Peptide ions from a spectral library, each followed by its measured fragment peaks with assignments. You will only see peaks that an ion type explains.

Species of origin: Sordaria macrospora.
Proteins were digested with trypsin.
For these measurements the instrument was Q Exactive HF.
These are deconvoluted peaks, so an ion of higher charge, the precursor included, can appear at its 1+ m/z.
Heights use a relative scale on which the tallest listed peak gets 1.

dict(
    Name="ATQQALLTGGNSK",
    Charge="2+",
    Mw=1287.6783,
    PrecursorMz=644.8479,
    peaks=[(101.072, 1.00, "Q immonium"), (129.103, 0.22, "y1-H2O"), (145.098, 0.28, "a2"), (147.113, 0.18, "y1"), (155.082, 0.56, "b2-H2O"), (173.093, 0.15, "b2"), (200.104, 0.09, "int. QA"), (212.104, 0.19, "int. TQ-H2O"), (230.115, 0.24, "int. TQ"), (234.146, 0.10, "y2"), (257.125, 0.30, "int. QQ"), (283.140, 0.34, "b3-H2O"), (405.208, 0.09, "y4"), (429.211, 0.07, "b4"), (462.230, 0.47, "y5"), (500.250, 0.07, "b5"), (563.279, 0.74, "y6"), (676.364, 0.57, "y7"), (789.444, 0.49, "y8"), (860.483, 0.41, "y9"), (971.527, 0.14, "y10-NH3"), (988.538, 0.21, "y10")]
)
Confidence in the match: 99%

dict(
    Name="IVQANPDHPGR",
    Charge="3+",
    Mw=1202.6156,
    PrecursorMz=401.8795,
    peaks=[(84.045, 0.14, "Q-NH3 immonium"), (86.097, 1.00, "L/I immonium"), (101.072, 0.09, "Q immonium"), (110.072, 0.14, "H immonium"), (155.082, 0.05, "int. PG"), (172.109, 0.04, "int. QA-CO"), (175.119, 0.16, "y1"), (185.165, 0.39, "a2"), (200.104, 0.06, "int. QA"), (213.161, 0.07, "b2"), (228.134, 0.07, "int. VQ"), (329.193, 0.22, "y3"), (466.254, 0.23, "y4"), (581.287, 0.02, "y5"), (678.335, 0.11, "y6")]
)
Confidence in the match: 99%

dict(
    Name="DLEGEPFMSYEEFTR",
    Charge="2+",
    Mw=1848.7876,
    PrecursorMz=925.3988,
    peaks=[(136.076, 0.08, "Y immonium"), (169.061, 0.12, "int. EG-H2O"), (175.119, 0.09, "y1"), (187.072, 0.13, "int. EG"), (201.124, 1.00, "a2"), (217.134, 0.21, "int. PF-CO"), (229.119, 0.51, "b2"), (243.134, 0.05, "int. LE"), (245.129, 0.17, "int. PF"), (276.168, 0.05, "y2"), (298.104, 0.16, "int. EGE-H2O"), (316.115, 0.06, "int. EGE"), (358.161, 0.13, "b3"), (415.180, 0.11, "b4"), (423.234, 0.07, "y3"), (516.230, 0.07, "a5"), (544.226, 0.04, "b5"), (552.279, 0.08, "y4"), (681.321, 0.06, "y5"), (844.383, 0.09, "y6"), (931.415, 0.26, "y7"), (1062.457, 0.20, "y8"), (1209.525, 0.08, "y9"), (1306.577, 0.93, "y10"), (1492.642, 0.08, "y12")]
)
Confidence in the match: 99%

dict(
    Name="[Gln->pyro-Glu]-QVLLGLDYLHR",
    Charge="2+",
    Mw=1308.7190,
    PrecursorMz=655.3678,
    peaks=[(199.181, 0.12, "int. LL-CO"), (227.176, 0.04, "int. LL"), (296.197, 0.05, "a3"), (312.178, 0.19, "y2"), (324.192, 0.46, "b3"), (409.281, 0.07, "a4"), (425.264, 0.12, "y3"), (437.275, 0.22, "b4"), (494.295, 0.24, "b5"), (588.323, 0.20, "y4"), (703.352, 0.36, "y5"), (816.437, 0.14, "y6"), (873.457, 1.00, "y7")]
)
Confidence in the match: 99%